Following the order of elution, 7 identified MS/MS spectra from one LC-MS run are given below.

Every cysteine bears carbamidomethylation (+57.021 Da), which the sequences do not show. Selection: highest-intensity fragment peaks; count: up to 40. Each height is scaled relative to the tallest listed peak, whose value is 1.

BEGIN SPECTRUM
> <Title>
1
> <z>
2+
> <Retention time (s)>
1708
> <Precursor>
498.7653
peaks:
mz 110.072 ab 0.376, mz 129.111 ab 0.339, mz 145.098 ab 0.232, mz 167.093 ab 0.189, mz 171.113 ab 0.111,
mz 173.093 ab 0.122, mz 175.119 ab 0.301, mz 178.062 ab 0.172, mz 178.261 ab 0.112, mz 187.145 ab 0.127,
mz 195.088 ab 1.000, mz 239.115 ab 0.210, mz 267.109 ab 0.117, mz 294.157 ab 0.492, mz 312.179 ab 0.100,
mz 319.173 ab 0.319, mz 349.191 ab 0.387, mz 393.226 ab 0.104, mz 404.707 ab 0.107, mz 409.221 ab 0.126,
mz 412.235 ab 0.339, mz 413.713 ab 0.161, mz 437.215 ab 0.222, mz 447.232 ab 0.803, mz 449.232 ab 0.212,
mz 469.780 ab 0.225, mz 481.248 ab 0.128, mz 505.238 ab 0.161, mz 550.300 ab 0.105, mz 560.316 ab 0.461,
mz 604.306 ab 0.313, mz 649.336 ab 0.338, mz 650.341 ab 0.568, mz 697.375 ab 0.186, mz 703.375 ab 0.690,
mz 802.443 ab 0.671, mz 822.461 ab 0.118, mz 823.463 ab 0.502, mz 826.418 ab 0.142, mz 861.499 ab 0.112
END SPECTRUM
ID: VAEHIGASGR
Probability correct: 99%
Other possibilities: none
Bond coverage: 7 of 9
Peak annotations: 110.072 = imm(H), 171.113 = b2, 175.119 = y1, 319.173 = y3, 349.191 = y7++, 404.707 = y8-H2O++, 409.221 = a4, 413.713 = y8++, 437.215 = b4, 447.232 = y5, 449.232 = y9++, 550.300 = b5, 560.316 = y6, 697.375 = y7, 826.418 = y8

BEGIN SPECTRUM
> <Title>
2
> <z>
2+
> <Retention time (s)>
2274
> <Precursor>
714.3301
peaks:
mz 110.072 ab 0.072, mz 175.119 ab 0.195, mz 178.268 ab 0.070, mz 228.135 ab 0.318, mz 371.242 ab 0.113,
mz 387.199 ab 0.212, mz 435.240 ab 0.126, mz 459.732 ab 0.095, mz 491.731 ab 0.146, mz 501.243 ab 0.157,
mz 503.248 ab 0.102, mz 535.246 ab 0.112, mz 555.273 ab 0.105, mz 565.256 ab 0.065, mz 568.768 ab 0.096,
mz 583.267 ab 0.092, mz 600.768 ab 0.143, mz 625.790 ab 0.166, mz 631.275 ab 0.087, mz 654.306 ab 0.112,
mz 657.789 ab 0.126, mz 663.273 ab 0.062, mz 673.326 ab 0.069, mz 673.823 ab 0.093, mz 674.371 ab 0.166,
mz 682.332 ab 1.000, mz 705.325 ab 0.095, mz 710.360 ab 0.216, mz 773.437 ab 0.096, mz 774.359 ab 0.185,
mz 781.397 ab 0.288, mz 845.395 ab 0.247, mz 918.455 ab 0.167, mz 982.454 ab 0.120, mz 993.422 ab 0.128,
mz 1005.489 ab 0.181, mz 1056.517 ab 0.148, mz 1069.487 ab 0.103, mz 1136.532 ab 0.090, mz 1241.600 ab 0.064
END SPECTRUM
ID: INMSHASHDLM(ox)R
Probability correct: 99%
Other possibilities: none
Bond coverage: 8 of 11
Peak annotations: 110.072 = imm(H), 175.119 = y1, 228.135 = b2, 371.242 = y3-CH4SO, 435.240 = y3, 459.732 = y8-CH4SO++, 491.731 = y8++, 503.248 = y9-CH4SO++, 535.246 = y9++, 555.273 = a5, 565.256 = b5-H2O, 568.768 = y10-CH4SO++, 583.267 = b5, 600.768 = y10++, 625.790 = y11-CH4SO++, 654.306 = b6, 657.789 = y11++, 682.332 = precursor-CH4SO++, 705.325 = precursor-H2O++, 710.360 = y6-CH4SO, 774.359 = y6, 781.397 = y7-CH4SO, 845.395 = y7, 918.455 = y8-CH4SO, 982.454 = y8, 993.422 = b9, 1005.489 = y9-CH4SO, 1069.487 = y9, 1136.532 = y10-CH4SO

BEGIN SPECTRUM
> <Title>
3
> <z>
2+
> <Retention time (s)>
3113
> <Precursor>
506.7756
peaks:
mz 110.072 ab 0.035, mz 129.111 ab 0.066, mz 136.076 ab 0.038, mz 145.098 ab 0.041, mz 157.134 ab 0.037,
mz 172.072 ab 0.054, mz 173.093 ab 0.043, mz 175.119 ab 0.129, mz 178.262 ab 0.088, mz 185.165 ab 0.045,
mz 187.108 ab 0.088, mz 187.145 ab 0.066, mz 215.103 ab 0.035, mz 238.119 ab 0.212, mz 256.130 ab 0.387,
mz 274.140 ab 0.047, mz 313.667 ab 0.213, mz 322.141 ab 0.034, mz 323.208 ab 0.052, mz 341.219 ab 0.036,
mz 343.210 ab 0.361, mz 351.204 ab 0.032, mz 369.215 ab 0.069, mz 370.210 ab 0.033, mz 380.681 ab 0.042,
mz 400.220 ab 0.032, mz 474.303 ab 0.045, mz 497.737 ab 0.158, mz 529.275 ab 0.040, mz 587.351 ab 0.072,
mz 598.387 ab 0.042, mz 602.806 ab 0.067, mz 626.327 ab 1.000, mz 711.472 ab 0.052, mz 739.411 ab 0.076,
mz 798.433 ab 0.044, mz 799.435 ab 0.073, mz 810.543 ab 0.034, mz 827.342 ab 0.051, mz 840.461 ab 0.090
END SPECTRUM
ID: ATTLPADPAR
Probability correct: 99%
Other possibilities: none
Bond coverage: 6 of 9
Peak annotations: 145.098 = a2, 173.093 = b2, 175.119 = y1, 256.130 = b3-H2O, 274.140 = b3, 313.667 = y6++, 343.210 = y3, 369.215 = b4-H2O, 370.210 = y7++, 529.275 = y5, 626.327 = y6, 739.411 = y7, 840.461 = y8

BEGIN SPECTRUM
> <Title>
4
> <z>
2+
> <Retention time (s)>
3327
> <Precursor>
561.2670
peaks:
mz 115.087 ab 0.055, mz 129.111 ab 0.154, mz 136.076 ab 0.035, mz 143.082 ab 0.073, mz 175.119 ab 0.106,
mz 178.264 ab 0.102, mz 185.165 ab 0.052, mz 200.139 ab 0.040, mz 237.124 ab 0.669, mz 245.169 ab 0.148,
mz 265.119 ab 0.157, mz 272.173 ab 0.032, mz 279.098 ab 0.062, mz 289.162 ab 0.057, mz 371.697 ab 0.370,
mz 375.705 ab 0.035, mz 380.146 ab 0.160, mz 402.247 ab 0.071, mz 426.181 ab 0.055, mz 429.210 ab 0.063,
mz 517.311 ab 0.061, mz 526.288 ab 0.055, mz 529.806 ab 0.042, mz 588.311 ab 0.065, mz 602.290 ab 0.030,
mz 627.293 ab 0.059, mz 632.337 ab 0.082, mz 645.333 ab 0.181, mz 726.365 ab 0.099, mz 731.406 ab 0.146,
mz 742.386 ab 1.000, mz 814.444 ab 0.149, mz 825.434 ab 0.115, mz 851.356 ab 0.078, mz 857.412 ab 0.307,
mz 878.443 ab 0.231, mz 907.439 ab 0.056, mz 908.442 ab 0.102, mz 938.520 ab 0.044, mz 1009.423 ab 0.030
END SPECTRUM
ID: TYDPGGEIGGR
Probability correct: 99%
Other possibilities: none
Bond coverage: 7 of 10
Peak annotations: 136.076 = imm(Y), 175.119 = y1, 237.124 = a2, 265.119 = b2, 279.098 = internal-YD, 289.162 = y3, 371.697 = y8++, 380.146 = b3, 402.247 = y4, 429.210 = y9++, 588.311 = y6, 645.333 = y7, 742.386 = y8, 857.412 = y9
Probably mixed in: AAADTGADAIVVSNHGGR (3+), giving 143.082 = b2, 627.293 = y6, 726.365 = y7, 825.434 = y8, 938.520 = y9

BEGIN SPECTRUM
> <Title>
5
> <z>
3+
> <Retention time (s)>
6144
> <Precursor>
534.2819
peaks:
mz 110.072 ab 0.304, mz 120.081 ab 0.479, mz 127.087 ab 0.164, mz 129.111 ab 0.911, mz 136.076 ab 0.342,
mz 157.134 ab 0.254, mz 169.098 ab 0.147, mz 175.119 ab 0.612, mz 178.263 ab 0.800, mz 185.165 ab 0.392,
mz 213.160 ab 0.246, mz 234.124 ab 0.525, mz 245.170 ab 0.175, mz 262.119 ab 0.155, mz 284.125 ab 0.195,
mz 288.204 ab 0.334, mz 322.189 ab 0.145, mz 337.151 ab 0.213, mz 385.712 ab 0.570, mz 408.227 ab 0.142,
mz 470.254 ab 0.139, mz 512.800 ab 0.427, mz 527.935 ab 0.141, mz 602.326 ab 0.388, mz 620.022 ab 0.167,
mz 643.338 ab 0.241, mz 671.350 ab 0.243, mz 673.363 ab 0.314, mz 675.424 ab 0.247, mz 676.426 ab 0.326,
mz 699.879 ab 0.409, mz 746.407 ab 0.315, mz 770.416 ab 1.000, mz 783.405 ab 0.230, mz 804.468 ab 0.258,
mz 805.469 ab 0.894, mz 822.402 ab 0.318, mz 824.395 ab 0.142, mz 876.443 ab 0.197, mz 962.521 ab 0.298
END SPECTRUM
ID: VLYPADATPAGQELR
Probability correct: 90%
Other possibilities: none
Bond coverage: 6 of 14
Peak annotations: 136.076 = imm(Y), 175.119 = y1, 185.165 = a2, 213.160 = b2, 284.125 = internal-PAD, 288.204 = y2, 385.712 = y7++, 602.326 = y5, 673.363 = y6, 770.416 = y7

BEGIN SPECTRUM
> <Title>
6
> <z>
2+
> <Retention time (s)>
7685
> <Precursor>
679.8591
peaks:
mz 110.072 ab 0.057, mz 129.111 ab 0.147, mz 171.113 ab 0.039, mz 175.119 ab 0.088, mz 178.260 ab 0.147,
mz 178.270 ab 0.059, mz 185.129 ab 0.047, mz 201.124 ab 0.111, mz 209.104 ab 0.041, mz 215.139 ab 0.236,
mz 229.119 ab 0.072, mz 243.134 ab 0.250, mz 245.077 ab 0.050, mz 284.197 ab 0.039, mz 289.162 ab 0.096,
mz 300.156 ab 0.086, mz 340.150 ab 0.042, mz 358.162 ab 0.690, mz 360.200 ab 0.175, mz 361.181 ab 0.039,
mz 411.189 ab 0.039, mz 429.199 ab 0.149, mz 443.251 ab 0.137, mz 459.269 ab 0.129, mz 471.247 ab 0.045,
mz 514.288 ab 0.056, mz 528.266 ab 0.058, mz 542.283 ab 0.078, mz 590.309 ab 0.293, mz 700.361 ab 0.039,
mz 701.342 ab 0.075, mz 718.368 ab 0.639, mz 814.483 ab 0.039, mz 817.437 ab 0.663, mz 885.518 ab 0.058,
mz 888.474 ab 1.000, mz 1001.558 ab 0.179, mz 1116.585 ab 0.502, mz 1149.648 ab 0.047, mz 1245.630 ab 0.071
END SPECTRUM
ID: LEDIAVQMVAGGR
Probability correct: 99%
Other possibilities: none
Bond coverage: 11 of 12
Peak annotations: 171.113 = internal-AV, 175.119 = y1, 185.129 = internal-IA, 201.124 = internal-DI-CO, 215.139 = a2, 229.119 = internal-DI, 243.134 = b2, 245.077 = internal-ED, 284.197 = internal-IAV, 289.162 = y3, 300.156 = internal-DIA, 340.150 = b3-H2O, 358.162 = b3, 360.200 = y4, 429.199 = internal-EDIA, 443.251 = a4, 459.269 = y5, 471.247 = b4, 514.288 = a5, 542.283 = b5, 590.309 = y6, 701.342 = y7-NH3, 718.368 = y7, 817.437 = y8, 888.474 = y9, 1001.558 = y10, 1116.585 = y11, 1245.630 = y12

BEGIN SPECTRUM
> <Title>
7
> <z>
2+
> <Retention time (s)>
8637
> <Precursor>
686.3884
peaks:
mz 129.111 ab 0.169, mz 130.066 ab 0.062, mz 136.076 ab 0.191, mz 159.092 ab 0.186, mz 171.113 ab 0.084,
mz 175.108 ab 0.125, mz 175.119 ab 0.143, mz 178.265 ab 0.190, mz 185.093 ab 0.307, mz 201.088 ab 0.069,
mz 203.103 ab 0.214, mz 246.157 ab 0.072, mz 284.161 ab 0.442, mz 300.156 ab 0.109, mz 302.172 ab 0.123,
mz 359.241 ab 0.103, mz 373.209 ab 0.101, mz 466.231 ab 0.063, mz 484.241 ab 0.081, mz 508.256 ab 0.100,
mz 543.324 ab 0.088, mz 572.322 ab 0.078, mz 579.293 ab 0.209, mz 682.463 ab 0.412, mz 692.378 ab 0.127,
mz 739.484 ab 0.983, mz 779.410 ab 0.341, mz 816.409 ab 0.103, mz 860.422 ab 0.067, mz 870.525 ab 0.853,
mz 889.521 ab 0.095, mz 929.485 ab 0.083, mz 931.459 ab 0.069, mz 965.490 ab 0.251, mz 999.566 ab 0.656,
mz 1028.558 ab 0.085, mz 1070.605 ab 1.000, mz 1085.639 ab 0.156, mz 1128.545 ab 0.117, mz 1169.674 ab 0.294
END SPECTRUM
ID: TTVAEMGPLLLAR
Probability correct: 99%
Other possibilities: none
Bond coverage: 9 of 12
Peak annotations: 171.113 = internal-VA, 175.108 = a2, 175.119 = y1, 185.093 = b2-H2O, 201.088 = internal-AE, 203.103 = b2, 246.157 = y2, 284.161 = b3-H2O, 300.156 = internal-VAE, 302.172 = b3, 359.241 = y3, 373.209 = b4, 484.241 = b5-H2O, 682.463 = y6, 739.484 = y7, 870.525 = y8, 999.566 = y9, 1070.605 = y10, 1169.674 = y11

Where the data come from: Sample origin: Rhizobium etli CFN 42. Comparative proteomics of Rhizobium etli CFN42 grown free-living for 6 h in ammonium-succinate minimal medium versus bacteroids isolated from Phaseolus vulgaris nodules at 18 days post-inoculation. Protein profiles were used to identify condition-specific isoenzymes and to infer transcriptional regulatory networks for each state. The sample: strain: CFN42; material: free-living cells; setting: free-living culture; time: 6 h growth; medium: minimal medium with ammonium chloride and succinate. The digest was prepared with trypsin. Fragmentation: HCD; instrument: LTQ.